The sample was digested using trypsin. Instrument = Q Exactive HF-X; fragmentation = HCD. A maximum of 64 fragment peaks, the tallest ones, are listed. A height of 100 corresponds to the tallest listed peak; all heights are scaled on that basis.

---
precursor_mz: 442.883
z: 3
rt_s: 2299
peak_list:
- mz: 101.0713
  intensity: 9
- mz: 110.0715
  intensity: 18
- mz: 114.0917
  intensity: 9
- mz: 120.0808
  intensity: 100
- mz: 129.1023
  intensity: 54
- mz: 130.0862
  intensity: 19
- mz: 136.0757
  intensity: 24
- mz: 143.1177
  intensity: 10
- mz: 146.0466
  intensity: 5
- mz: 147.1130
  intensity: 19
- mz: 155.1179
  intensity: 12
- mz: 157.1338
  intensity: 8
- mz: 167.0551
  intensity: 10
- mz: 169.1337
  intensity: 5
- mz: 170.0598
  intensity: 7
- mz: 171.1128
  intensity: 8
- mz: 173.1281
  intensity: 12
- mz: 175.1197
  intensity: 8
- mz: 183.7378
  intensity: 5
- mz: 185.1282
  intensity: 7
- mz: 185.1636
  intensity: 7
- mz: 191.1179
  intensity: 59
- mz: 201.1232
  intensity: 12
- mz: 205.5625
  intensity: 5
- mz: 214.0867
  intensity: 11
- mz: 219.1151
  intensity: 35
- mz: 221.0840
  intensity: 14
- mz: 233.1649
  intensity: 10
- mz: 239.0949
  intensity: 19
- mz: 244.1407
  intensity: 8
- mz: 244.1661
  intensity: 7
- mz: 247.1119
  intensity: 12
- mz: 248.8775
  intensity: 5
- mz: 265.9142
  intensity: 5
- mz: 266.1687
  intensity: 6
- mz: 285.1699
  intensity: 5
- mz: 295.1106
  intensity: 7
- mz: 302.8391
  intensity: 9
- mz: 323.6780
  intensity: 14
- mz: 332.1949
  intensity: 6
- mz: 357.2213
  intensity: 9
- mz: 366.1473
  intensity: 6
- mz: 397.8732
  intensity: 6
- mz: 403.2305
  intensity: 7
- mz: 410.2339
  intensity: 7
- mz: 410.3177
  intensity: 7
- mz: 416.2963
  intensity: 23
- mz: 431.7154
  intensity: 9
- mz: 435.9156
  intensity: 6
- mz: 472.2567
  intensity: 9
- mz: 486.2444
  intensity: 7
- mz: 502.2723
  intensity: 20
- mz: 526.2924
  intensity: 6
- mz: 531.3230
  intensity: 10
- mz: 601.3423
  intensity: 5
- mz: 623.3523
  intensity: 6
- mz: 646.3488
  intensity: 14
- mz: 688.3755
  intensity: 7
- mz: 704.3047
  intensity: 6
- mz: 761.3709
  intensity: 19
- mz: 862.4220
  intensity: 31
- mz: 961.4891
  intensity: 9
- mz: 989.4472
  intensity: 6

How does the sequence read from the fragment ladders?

Precursor record: m/z 442.883 | charge 3+ | neutral mass 1325.627 Da.

y series, read from the C-terminus, beginning at water plus a proton (19.018):
y1 147.1130: +128.0952 = K
y3 416.2963: +269.1833 = tentatively L/I + R, order unknown
y4 531.3230: +115.0267 = D
y5 646.3488: +115.0258 = D
y6 761.3709: +115.0221 = D
y7 862.4220: +101.0511 = T
y8 961.4891: +99.0671 = V
Taking the last y ion from MH+ leaves 365.15 = an open gap

The b-ion series, read from the N-terminus, with a start of 1.007 (one proton):
b2 219.1151: +218.1078 = tentatively A + F, order unknown
b3 366.1473: +147.0322 = M(+15.99)

From these steps alone: [218.1078]M[Oxidation]VTDDD[269.1833]K.

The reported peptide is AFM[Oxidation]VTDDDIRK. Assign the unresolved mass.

AF weighs 218.106, for the gap of 218.1078.
IR weighs 269.185, for the gap of 269.1833.
Total: 1325.629 Da calculated, 1325.627 Da from the precursor.

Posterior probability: 0.99
Assignments:
| m/z | ion |
|---|---|
| 120.0808 | immonium F |
| 129.1023 | y1-H2O |
| 130.0862 | y1-NH3 |
| 147.1130 | y1 |
| 173.1281 | internal VT-CO |
| 191.1179 | a2 |
| 201.1232 | internal VT |
| 219.1151 | b2 |
| 247.1119 | internal M[Oxidation]V |
| 266.1687 | y4(2+) |
| 295.1106 | internal FM[Oxidation] |
| 323.6780 | y5(2+) |
| 366.1473 | b3 |
| 416.2963 | y3 |
| 431.7154 | y7(2+) |
| 531.3230 | y4 |
| 646.3488 | y5 |
| 761.3709 | y6 |
| 862.4220 | y7 |
| 961.4891 | y8 |